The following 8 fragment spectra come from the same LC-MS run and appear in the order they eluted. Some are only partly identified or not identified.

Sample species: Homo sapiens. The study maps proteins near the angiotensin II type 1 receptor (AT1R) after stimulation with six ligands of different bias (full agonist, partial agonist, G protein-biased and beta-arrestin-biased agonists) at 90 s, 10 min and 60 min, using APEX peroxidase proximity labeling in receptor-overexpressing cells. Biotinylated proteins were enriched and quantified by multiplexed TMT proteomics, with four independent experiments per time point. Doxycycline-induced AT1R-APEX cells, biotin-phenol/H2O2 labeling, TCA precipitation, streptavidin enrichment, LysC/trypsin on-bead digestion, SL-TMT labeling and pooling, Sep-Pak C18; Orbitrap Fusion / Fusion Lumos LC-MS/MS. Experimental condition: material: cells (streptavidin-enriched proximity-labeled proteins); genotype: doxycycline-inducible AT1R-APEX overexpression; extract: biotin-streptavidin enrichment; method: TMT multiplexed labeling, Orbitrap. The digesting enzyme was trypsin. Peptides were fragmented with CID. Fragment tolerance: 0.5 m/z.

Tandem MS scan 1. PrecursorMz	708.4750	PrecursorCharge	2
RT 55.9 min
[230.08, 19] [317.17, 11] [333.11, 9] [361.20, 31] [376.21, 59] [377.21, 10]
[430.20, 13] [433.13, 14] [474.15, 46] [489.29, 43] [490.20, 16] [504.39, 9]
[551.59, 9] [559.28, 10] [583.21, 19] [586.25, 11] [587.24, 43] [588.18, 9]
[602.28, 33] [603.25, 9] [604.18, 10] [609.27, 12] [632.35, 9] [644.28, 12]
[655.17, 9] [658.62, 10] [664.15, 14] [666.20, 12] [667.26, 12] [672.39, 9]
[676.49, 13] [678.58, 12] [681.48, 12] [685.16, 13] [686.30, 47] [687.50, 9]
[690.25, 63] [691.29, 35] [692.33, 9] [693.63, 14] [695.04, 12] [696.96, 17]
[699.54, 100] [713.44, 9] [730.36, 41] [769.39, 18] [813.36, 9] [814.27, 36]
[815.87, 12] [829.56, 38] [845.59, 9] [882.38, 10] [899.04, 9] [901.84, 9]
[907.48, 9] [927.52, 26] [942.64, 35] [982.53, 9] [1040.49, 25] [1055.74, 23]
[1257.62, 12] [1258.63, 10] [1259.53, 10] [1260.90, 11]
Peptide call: (+229.16)-MILVQILK(+229.16)
Assignment confidence: very high
Alternatives: none found
Peaks accounted for:
[230.08, 19] [unknown] [317.17, 11] [unknown] [333.11, 9] [a1] [361.20, 31] [b1] [376.21, 59] [y1] [377.21, 10] [y1 isotope]
[430.20, 13] [unknown] [433.13, 14] [unknown] [474.15, 46] [b2] [489.29, 43] [y2] [490.20, 16] [y2 isotope] [504.39, 9] [unknown]
[551.59, 9] [unknown] [559.28, 10] [a3] [583.21, 19] [unknown] [586.25, 11] [unknown] [587.24, 43] [b3] [588.18, 9] [b3 isotope]
[602.28, 33] [y3] [603.25, 9] [y3 isotope] [604.18, 10] [unknown] [609.27, 12] [unknown] [632.35, 9] [unknown] [644.28, 12] [unknown]
[655.17, 9] [unknown] [658.62, 10] [unknown] [664.15, 14] [unknown] [666.20, 12] [unknown] [667.26, 12] [unknown] [672.39, 9] [unknown]
[676.49, 13] [unknown] [678.58, 12] [unknown] [681.48, 12] [unknown] [685.16, 13] [unknown] [686.30, 47] [b4] [687.50, 9] [b4 isotope]
[690.25, 63] [unknown] [691.29, 35] [unknown] [692.33, 9] [unknown] [693.63, 14] [unknown] [695.04, 12] [unknown] [696.96, 17] [unknown]
[699.54, 100] [p-H2O 2+] [713.44, 9] [y4-NH3] [730.36, 41] [y4] [769.39, 18] [unknown] [813.36, 9] [unknown] [814.27, 36] [b5]
[815.87, 12] [unknown] [829.56, 38] [y5] [845.59, 9] [unknown] [882.38, 10] [unknown] [899.04, 9] [unknown] [901.84, 9] [unknown]
[907.48, 9] [unknown] [927.52, 26] [b6] [942.64, 35] [y6] [982.53, 9] [unknown] [1040.49, 25] [b7] [1055.74, 23] [y7]
[1257.62, 12] [unknown] [1258.63, 10] [unknown] [1259.53, 10] [unknown] [1260.90, 11] [unknown]

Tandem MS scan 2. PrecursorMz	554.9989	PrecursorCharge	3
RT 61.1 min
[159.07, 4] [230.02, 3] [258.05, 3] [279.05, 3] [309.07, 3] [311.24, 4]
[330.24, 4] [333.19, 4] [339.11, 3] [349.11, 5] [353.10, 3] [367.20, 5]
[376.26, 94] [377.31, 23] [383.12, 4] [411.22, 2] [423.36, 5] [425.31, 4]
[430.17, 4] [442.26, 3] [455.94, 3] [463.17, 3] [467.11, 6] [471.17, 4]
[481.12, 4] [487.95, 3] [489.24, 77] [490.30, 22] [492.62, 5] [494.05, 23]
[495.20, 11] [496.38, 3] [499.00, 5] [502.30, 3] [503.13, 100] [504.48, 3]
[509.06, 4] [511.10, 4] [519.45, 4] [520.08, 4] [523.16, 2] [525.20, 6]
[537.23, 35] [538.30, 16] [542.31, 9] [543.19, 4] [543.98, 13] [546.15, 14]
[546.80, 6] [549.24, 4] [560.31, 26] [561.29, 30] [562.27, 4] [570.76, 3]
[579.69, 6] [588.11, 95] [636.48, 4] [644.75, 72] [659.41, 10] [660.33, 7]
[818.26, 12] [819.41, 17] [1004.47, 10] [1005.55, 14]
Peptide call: (+229.16)-MPVFNWVALK(+229.16)
Assignment confidence: very high
Alternatives: none found
Peaks accounted for:
[159.07, 4] [W immonium] [230.02, 3] [unknown] [258.05, 3] [unknown] [279.05, 3] [unknown] [309.07, 3] [unknown] [311.24, 4] [unknown]
[330.24, 4] [unknown] [333.19, 4] [a1] [339.11, 3] [unknown] [349.11, 5] [unknown] [353.10, 3] [unknown] [367.20, 5] [unknown]
[376.26, 94] [y1] [377.31, 23] [y1 isotope] [383.12, 4] [unknown] [411.22, 2] [unknown] [423.36, 5] [y5 2+] [425.31, 4] [unknown]
[430.17, 4] [a2] [442.26, 3] [unknown] [455.94, 3] [unknown] [463.17, 3] [unknown] [467.11, 6] [unknown] [471.17, 4] [unknown]
[481.12, 4] [unknown] [487.95, 3] [unknown] [489.24, 77] [y2] [490.30, 22] [y2 isotope] [492.62, 5] [unknown] [494.05, 23] [unknown]
[495.20, 11] [unknown] [496.38, 3] [unknown] [499.00, 5] [unknown] [502.30, 3] [unknown] [503.13, 100] [b6 2+] [504.48, 3] [unknown]
[509.06, 4] [unknown] [511.10, 4] [unknown] [519.45, 4] [unknown] [520.08, 4] [unknown] [523.16, 2] [unknown] [525.20, 6] [unknown]
[537.23, 35] [unknown] [538.30, 16] [unknown] [542.31, 9] [y3-H2O] [543.19, 4] [unknown] [543.98, 13] [unknown] [546.15, 14] [unknown]
[546.80, 6] [unknown] [549.24, 4] [unknown] [560.31, 26] [y3] [561.29, 30] [unknown] [562.27, 4] [unknown] [570.76, 3] [unknown]
[579.69, 6] [unknown] [588.11, 95] [b8 2+] [636.48, 4] [unknown] [644.75, 72] [b9 2+] [659.41, 10] [y4] [660.33, 7] [unknown]
[818.26, 12] [b5] [819.41, 17] [unknown] [1004.47, 10] [b6] [1005.55, 14] [unknown]

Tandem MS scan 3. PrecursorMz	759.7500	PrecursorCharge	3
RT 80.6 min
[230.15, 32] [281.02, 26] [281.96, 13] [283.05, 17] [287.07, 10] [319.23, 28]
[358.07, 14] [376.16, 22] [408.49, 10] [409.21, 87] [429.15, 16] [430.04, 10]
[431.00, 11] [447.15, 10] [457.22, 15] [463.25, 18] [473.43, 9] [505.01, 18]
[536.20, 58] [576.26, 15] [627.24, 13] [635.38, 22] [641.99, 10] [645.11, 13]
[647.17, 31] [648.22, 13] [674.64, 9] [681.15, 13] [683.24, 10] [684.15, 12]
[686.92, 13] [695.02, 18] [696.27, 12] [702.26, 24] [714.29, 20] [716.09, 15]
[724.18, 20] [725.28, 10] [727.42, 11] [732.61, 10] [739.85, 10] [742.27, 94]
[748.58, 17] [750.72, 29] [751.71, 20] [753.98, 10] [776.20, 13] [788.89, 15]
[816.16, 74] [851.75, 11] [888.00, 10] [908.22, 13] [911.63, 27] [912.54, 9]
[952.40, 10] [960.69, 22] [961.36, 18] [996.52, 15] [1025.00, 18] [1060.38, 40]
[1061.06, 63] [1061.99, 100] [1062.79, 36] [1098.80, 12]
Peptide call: (+229.16)-GAVSSALYMAWLEALSK(+229.16) plus a sodium ion in place of a proton (+21.982 Da), site not determined
Assignment confidence: high
Alternatives: none found
Peaks accounted for:
[230.15, 32] [unknown] [281.02, 26] [unknown] [281.96, 13] [unknown] [283.05, 17] [unknown] [287.07, 10] [b1] [319.23, 28] [unknown]
[358.07, 14] [b2 or y1-H2O] [376.16, 22] [y1] [408.49, 10] [unknown] [409.21, 87] [unknown] [429.15, 16] [a3] [430.04, 10] [unknown]
[431.00, 11] [unknown] [447.15, 10] [unknown] [457.22, 15] [b3] [463.25, 18] [y2] [473.43, 9] [unknown] [505.01, 18] [unknown]
[536.20, 58] [unknown] [576.26, 15] [y3] [627.24, 13] [unknown] [635.38, 22] [unknown] [641.99, 10] [unknown] [645.11, 13] [unknown]
[647.17, 31] [y4] [648.22, 13] [y4 isotope] [674.64, 9] [unknown] [681.15, 13] [unknown] [683.24, 10] [unknown] [684.15, 12] [b11 2+ or b6-H2O]
[686.92, 13] [unknown] [695.02, 18] [unknown] [696.27, 12] [unknown] [702.26, 24] [b6] [714.29, 20] [unknown] [716.09, 15] [unknown]
[724.18, 20] [unknown] [725.28, 10] [unknown] [727.42, 11] [unknown] [732.61, 10] [unknown] [739.85, 10] [unknown] [742.27, 94] [unknown]
[748.58, 17] [unknown] [750.72, 29] [unknown] [751.71, 20] [unknown] [753.98, 10] [p-H2O 3+] [776.20, 13] [unknown] [788.89, 15] [unknown]
[816.16, 74] [b13 2+] [851.75, 11] [unknown] [888.00, 10] [unknown] [908.22, 13] [b15 2+] [911.63, 27] [unknown] [912.54, 9] [unknown]
[952.40, 10] [unknown] [960.69, 22] [y15 2+] [961.36, 18] [unknown] [996.52, 15] [unknown] [1025.00, 18] [unknown] [1060.38, 40] [unknown]
[1061.06, 63] [unknown] [1061.99, 100] [unknown] [1062.79, 36] [unknown] [1098.80, 12] [unknown]

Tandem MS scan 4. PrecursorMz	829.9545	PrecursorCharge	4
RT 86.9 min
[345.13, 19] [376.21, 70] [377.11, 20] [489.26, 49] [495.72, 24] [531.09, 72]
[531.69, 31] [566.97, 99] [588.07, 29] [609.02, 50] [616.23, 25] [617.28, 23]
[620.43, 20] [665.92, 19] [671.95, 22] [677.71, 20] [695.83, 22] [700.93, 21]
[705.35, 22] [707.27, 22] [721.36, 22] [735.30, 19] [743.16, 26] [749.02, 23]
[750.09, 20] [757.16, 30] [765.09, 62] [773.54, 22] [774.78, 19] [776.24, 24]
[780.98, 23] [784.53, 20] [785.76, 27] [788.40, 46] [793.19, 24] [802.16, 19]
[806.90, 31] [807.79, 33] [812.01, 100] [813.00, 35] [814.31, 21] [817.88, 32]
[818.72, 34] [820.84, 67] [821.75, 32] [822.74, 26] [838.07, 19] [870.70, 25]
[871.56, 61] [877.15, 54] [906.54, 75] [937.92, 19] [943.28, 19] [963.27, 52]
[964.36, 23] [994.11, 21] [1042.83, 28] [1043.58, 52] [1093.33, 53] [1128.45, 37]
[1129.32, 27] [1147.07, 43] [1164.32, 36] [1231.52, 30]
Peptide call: (+229.16)-M(+15.99)NEEQIAAVC(+57.02)LAVLQALSVLHAQGVIHR selected as M+1
Assignment confidence: very high
Alternatives: none found
Peaks accounted for:
[345.13, 19] [unknown] [376.21, 70] [unknown] [377.11, 20] [unknown] [489.26, 49] [unknown] [495.72, 24] [unknown] [531.09, 72] [unknown]
[531.69, 31] [unknown] [566.97, 99] [unknown] [588.07, 29] [unknown] [609.02, 50] [y11 2+] [616.23, 25] [unknown] [617.28, 23] [unknown]
[620.43, 20] [b3] [665.92, 19] [unknown] [671.95, 22] [unknown] [677.71, 20] [unknown] [695.83, 22] [unknown] [700.93, 21] [y13 2+]
[705.35, 22] [unknown] [707.27, 22] [unknown] [721.36, 22] [a4] [735.30, 19] [unknown] [743.16, 26] [unknown] [749.02, 23] [unknown]
[750.09, 20] [unknown] [757.16, 30] [unknown] [765.09, 62] [y14 2+] [773.54, 22] [unknown] [774.78, 19] [unknown] [776.24, 24] [y22 3+]
[780.98, 23] [unknown] [784.53, 20] [unknown] [785.76, 27] [unknown] [788.40, 46] [unknown] [793.19, 24] [unknown] [802.16, 19] [unknown]
[806.90, 31] [unknown] [807.79, 33] [unknown] [812.01, 100] [unknown] [813.00, 35] [unknown] [814.31, 21] [unknown] [817.88, 32] [unknown]
[818.72, 34] [unknown] [820.84, 67] [unknown] [821.75, 32] [unknown] [822.74, 26] [unknown] [838.07, 19] [unknown] [870.70, 25] [unknown]
[871.56, 61] [unknown] [877.15, 54] [unknown] [906.54, 75] [y17 2+] [937.92, 19] [unknown] [943.28, 19] [unknown] [963.27, 52] [y18 2+]
[964.36, 23] [unknown] [994.11, 21] [b16 2+] [1042.83, 28] [unknown] [1043.58, 52] [y19 2+ or b7-H2O] [1093.33, 53] [unknown] [1128.45, 37] [y21 2+]
[1129.32, 27] [unknown] [1147.07, 43] [unknown] [1164.32, 36] [unknown] [1231.52, 30] [b9]

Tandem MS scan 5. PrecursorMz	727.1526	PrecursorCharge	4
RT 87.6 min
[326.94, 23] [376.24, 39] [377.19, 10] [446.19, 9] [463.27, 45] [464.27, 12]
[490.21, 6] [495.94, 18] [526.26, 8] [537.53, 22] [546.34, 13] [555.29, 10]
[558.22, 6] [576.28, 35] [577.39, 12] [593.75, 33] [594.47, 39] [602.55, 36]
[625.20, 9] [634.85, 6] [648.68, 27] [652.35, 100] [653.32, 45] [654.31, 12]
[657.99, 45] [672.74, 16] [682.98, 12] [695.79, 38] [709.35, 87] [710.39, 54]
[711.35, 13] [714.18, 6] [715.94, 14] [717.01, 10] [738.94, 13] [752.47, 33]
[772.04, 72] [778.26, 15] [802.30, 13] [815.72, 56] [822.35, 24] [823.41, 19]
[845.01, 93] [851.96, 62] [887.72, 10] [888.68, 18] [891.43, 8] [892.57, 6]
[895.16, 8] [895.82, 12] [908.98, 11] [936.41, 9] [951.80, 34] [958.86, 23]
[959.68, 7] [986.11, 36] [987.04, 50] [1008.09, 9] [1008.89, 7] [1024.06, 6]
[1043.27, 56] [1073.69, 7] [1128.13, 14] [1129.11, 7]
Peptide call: (+229.16)-FSSAVGLVTIVEC(+57.02)C(+57.02)PVLLGPPLLGR plus a sodium ion in place of a proton (+21.982 Da), site not determined
Assignment confidence: low
Alternatives: none found
Peaks accounted for:
[326.94, 23] [unknown] [376.24, 39] [unknown] [377.19, 10] [unknown] [446.19, 9] [b2-H2O or b7 2+] [463.27, 45] [unknown] [464.27, 12] [unknown]
[490.21, 6] [unknown] [495.94, 18] [unknown] [526.26, 8] [unknown] [537.53, 22] [unknown] [546.34, 13] [unknown] [555.29, 10] [y5]
[558.22, 6] [unknown] [576.28, 35] [unknown] [577.39, 12] [unknown] [593.75, 33] [unknown] [594.47, 39] [unknown] [602.55, 36] [unknown]
[625.20, 9] [unknown] [634.85, 6] [unknown] [648.68, 27] [unknown] [652.35, 100] [y6] [653.32, 45] [y6 isotope] [654.31, 12] [unknown]
[657.99, 45] [unknown] [672.74, 16] [unknown] [682.98, 12] [unknown] [695.79, 38] [unknown] [709.35, 87] [y7] [710.39, 54] [unknown]
[711.35, 13] [unknown] [714.18, 6] [unknown] [715.94, 14] [unknown] [717.01, 10] [unknown] [738.94, 13] [unknown] [752.47, 33] [unknown]
[772.04, 72] [unknown] [778.26, 15] [b6] [802.30, 13] [y14 2+] [815.72, 56] [unknown] [822.35, 24] [y8] [823.41, 19] [unknown]
[845.01, 93] [unknown] [851.96, 62] [unknown] [887.72, 10] [unknown] [888.68, 18] [unknown] [891.43, 8] [b7] [892.57, 6] [unknown]
[895.16, 8] [unknown] [895.82, 12] [unknown] [908.98, 11] [unknown] [936.41, 9] [b15 2+] [951.80, 34] [unknown] [958.86, 23] [y17 2+]
[959.68, 7] [unknown] [986.11, 36] [b16 2+] [987.04, 50] [unknown] [1008.09, 9] [y18 2+] [1008.89, 7] [unknown] [1024.06, 6] [unknown]
[1043.27, 56] [unknown] [1073.69, 7] [b9-H2O] [1128.13, 14] [unknown] [1129.11, 7] [unknown]

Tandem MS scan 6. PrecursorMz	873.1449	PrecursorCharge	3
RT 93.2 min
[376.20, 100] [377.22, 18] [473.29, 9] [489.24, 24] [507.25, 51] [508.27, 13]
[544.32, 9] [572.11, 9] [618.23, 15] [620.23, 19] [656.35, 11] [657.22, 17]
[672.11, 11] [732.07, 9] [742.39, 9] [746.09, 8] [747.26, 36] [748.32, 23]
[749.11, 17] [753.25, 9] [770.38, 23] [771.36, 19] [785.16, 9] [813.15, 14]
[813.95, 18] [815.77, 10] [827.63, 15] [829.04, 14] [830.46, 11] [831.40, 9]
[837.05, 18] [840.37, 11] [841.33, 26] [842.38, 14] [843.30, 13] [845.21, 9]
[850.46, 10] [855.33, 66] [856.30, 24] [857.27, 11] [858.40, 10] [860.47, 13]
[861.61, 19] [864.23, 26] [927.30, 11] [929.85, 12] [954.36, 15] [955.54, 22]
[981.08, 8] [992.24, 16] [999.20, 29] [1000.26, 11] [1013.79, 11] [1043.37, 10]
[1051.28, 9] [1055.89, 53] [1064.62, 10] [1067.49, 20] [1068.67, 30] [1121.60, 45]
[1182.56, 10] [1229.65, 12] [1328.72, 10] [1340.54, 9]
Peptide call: (+229.16)-NEALIALLN(+0.98)EGEELEELMK(+229.16)
Assignment confidence: moderate
Alternatives: none found
Peaks accounted for:
[376.20, 100] [y1] [377.22, 18] [y1 isotope] [473.29, 9] [unknown] [489.24, 24] [unknown] [507.25, 51] [y2] [508.27, 13] [y2 isotope]
[544.32, 9] [unknown] [572.11, 9] [unknown] [618.23, 15] [unknown] [620.23, 19] [y3] [656.35, 11] [b10 2+] [657.22, 17] [b4]
[672.11, 11] [unknown] [732.07, 9] [unknown] [742.39, 9] [unknown] [746.09, 8] [unknown] [747.26, 36] [unknown] [748.32, 23] [unknown]
[749.11, 17] [unknown] [753.25, 9] [b5-NH3] [770.38, 23] [b5] [771.36, 19] [unknown] [785.16, 9] [unknown] [813.15, 14] [unknown]
[813.95, 18] [b13 2+] [815.77, 10] [unknown] [827.63, 15] [unknown] [829.04, 14] [unknown] [830.46, 11] [unknown] [831.40, 9] [unknown]
[837.05, 18] [unknown] [840.37, 11] [unknown] [841.33, 26] [b6] [842.38, 14] [b6 isotope] [843.30, 13] [unknown] [845.21, 9] [unknown]
[850.46, 10] [unknown] [855.33, 66] [unknown] [856.30, 24] [unknown] [857.27, 11] [unknown] [858.40, 10] [unknown] [860.47, 13] [unknown]
[861.61, 19] [unknown] [864.23, 26] [unknown] [927.30, 11] [unknown] [929.85, 12] [unknown] [954.36, 15] [b7] [955.54, 22] [unknown]
[981.08, 8] [y15 2+] [992.24, 16] [unknown] [999.20, 29] [unknown] [1000.26, 11] [unknown] [1013.79, 11] [unknown] [1043.37, 10] [unknown]
[1051.28, 9] [unknown] [1055.89, 53] [b17 2+] [1064.62, 10] [unknown] [1067.49, 20] [b8] [1068.67, 30] [unknown] [1121.60, 45] [b18 2+]
[1182.56, 10] [b9] [1229.65, 12] [unknown] [1328.72, 10] [unknown] [1340.54, 9] [unknown]

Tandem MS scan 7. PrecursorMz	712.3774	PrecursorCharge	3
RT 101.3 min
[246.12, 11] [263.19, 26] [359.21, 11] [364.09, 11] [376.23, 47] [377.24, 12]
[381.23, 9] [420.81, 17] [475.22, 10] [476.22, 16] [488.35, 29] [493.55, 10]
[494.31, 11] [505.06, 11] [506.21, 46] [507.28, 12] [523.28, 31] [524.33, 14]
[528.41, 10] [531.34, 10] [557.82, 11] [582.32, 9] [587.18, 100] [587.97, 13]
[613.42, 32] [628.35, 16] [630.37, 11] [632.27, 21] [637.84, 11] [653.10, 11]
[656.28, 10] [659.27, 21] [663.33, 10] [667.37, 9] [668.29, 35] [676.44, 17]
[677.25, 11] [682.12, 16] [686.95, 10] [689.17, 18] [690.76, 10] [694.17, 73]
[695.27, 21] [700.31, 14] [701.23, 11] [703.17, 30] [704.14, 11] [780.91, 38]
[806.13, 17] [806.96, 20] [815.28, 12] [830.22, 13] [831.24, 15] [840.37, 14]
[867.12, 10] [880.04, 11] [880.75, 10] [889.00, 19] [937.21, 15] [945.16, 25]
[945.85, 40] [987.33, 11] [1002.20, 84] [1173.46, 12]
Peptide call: (+229.16)-NIAGALAFWMANASELLN
Assignment confidence: high
Alternatives: none found
Peaks accounted for:
[246.12, 11] [y2] [263.19, 26] [unknown] [359.21, 11] [y3] [364.09, 11] [unknown] [376.23, 47] [unknown] [377.24, 12] [unknown]
[381.23, 9] [unknown] [420.81, 17] [unknown] [475.22, 10] [unknown] [476.22, 16] [unknown] [488.35, 29] [y4] [493.55, 10] [unknown]
[494.31, 11] [unknown] [505.06, 11] [unknown] [506.21, 46] [unknown] [507.28, 12] [unknown] [523.28, 31] [unknown] [524.33, 14] [unknown]
[528.41, 10] [b3] [531.34, 10] [unknown] [557.82, 11] [unknown] [582.32, 9] [unknown] [587.18, 100] [b9 2+] [587.97, 13] [unknown]
[613.42, 32] [unknown] [628.35, 16] [y6-H2O or a5] [630.37, 11] [unknown] [632.27, 21] [unknown] [637.84, 11] [unknown] [653.10, 11] [b10 2+]
[656.28, 10] [b5] [659.27, 21] [unknown] [663.33, 10] [unknown] [667.37, 9] [unknown] [668.29, 35] [unknown] [676.44, 17] [unknown]
[677.25, 11] [unknown] [682.12, 16] [unknown] [686.95, 10] [unknown] [689.17, 18] [unknown] [690.76, 10] [unknown] [694.17, 73] [unknown]
[695.27, 21] [unknown] [700.31, 14] [unknown] [701.23, 11] [unknown] [703.17, 30] [unknown] [704.14, 11] [unknown] [780.91, 38] [b13 2+]
[806.13, 17] [unknown] [806.96, 20] [unknown] [815.28, 12] [unknown] [830.22, 13] [unknown] [831.24, 15] [y8] [840.37, 14] [b7]
[867.12, 10] [unknown] [880.04, 11] [unknown] [880.75, 10] [unknown] [889.00, 19] [b15 2+] [937.21, 15] [unknown] [945.16, 25] [unknown]
[945.85, 40] [b16 2+] [987.33, 11] [unknown] [1002.20, 84] [b17 2+] [1173.46, 12] [unknown]

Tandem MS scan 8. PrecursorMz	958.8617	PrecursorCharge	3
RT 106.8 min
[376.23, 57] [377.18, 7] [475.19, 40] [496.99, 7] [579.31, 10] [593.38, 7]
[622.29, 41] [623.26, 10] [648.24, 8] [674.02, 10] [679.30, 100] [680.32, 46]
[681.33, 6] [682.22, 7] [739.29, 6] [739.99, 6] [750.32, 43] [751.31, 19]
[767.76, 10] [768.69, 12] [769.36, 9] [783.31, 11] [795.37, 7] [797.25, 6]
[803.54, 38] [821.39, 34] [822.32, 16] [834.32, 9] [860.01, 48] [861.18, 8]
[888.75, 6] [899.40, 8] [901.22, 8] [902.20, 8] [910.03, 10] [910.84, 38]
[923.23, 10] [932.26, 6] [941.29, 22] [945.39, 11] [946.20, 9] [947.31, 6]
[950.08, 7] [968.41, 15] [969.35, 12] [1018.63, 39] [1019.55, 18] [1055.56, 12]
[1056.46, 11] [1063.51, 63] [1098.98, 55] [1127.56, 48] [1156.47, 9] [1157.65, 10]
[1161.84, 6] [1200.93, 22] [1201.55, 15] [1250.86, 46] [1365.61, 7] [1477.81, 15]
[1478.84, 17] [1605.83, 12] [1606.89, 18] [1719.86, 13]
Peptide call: (+229.16)-VYN(+0.98)GAADAASTLLGAITSFAAGFVK(+229.16)
Assignment confidence: moderate
Alternatives: none found
Peaks accounted for:
[376.23, 57] [y1] [377.18, 7] [y1 isotope] [475.19, 40] [y2] [496.99, 7] [unknown] [579.31, 10] [a3 or y9 2+] [593.38, 7] [unknown]
[622.29, 41] [y3] [623.26, 10] [y3 isotope] [648.24, 8] [unknown] [674.02, 10] [b12-H2O 2+] [679.30, 100] [y4] [680.32, 46] [y4 isotope]
[681.33, 6] [unknown] [682.22, 7] [unknown] [739.29, 6] [b13 2+] [739.99, 6] [unknown] [750.32, 43] [y5] [751.31, 19] [y5 isotope]
[767.76, 10] [b14 2+] [768.69, 12] [unknown] [769.36, 9] [unknown] [783.31, 11] [unknown] [795.37, 7] [unknown] [797.25, 6] [unknown]
[803.54, 38] [b15 2+] [821.39, 34] [y6] [822.32, 16] [y6 isotope] [834.32, 9] [unknown] [860.01, 48] [b16 2+] [861.18, 8] [unknown]
[888.75, 6] [unknown] [899.40, 8] [unknown] [901.22, 8] [unknown] [902.20, 8] [unknown] [910.03, 10] [unknown] [910.84, 38] [b17 2+]
[923.23, 10] [unknown] [932.26, 6] [unknown] [941.29, 22] [unknown] [945.39, 11] [b18-H2O 2+ or b18-NH3 2+] [946.20, 9] [unknown] [947.31, 6] [unknown]
[950.08, 7] [unknown] [968.41, 15] [y7] [969.35, 12] [unknown] [1018.63, 39] [b19-H2O 2+] [1019.55, 18] [unknown] [1055.56, 12] [y8]
[1056.46, 11] [unknown] [1063.51, 63] [b9 or b20 2+] [1098.98, 55] [b21 2+] [1127.56, 48] [b22 2+] [1156.47, 9] [y9] [1157.65, 10] [unknown]
[1161.84, 6] [unknown] [1200.93, 22] [b23 2+] [1201.55, 15] [unknown] [1250.86, 46] [unknown] [1365.61, 7] [unknown] [1477.81, 15] [b13]
[1478.84, 17] [b13 isotope] [1605.83, 12] [b15 or y14-H2O] [1606.89, 18] [unknown] [1719.86, 13] [unknown]